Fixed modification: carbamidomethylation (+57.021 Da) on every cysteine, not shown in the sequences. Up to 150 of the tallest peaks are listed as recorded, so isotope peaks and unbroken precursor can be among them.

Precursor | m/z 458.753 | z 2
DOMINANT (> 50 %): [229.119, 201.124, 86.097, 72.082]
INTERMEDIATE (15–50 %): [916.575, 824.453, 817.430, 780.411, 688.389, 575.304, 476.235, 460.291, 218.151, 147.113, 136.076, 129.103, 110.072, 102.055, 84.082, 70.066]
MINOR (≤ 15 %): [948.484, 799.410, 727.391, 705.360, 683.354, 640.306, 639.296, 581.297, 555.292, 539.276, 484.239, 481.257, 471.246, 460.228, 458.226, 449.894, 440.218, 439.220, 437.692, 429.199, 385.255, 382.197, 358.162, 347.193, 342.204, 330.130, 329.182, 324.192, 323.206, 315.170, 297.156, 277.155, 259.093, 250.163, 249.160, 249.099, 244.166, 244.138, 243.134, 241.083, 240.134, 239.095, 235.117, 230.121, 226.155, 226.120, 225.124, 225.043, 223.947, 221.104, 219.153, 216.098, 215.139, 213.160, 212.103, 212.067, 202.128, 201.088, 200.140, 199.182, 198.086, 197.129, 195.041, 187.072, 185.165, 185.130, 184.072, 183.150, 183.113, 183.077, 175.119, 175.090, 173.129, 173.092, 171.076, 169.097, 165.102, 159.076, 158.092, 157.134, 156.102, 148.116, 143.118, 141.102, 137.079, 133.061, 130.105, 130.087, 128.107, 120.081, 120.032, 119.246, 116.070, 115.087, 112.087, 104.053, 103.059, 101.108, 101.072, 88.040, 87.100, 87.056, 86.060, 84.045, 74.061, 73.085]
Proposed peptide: VEIVEEAK
Certainty: confident
Source protein: Uncharacterized protein (SMACR_03978, A0A8S9A0S3); Species: Sordaria macrospora; Order not fixed by the main ion series: none
Assigned peaks: immonium V (72.082); immonium V isotope (73.085); immonium E-H2O (84.045); immonium K-NH3 (84.082); immonium L/I (86.097); immonium L/I isotope (87.100); immonium K (101.108); immonium E (102.055); immonium E isotope (103.059); y1-H2O (129.103); y1-NH3 (130.087); y1-H2O isotope (130.105); y1 (147.113); y1 isotope (148.116); internal EA-CO (173.092); internal EA-H2O (183.077); internal IV-CO (185.165); y2-H2O (200.140); internal EA (201.088); a2 (201.124); a2 isotope (202.128); internal IV (213.160); internal EI-CO (215.139); y2 (218.151); y2 isotope (219.153); internal EI-H2O (225.124); b2 (229.119); b2 isotope (230.121); internal EE-H2O (241.083); internal EI (243.134); internal EI isotope (244.138); internal EE (259.093); b3-H2O (324.192); y3-H2O (329.182); internal EEA (330.130); b3 (342.204); y3 (347.193); internal VEE (358.162); internal VEEA (429.199); y4-H2O (458.226); internal EIVE (471.246); y4 (476.235); y5 (575.304); y6 (688.389); y7 (817.430)

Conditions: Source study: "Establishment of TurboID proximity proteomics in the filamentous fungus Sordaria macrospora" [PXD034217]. The sample was sourced from Sordaria macrospora. Recorded for this sample: material: mycelium; medium: Sordaria Westergaard's medium with 50 nM biotin and 40 mg/L arginine; time: 4 days growth; treatment: biotin boost 10 µM, 30 min; extract: biotin affinity purification (Strep-Tactin). Proteins were subjected to digestion with trypsin. MS instrument: Q Exactive HF. Peaks come from MaxQuant's processed lists, in which most multiply charged fragments are given as 1+.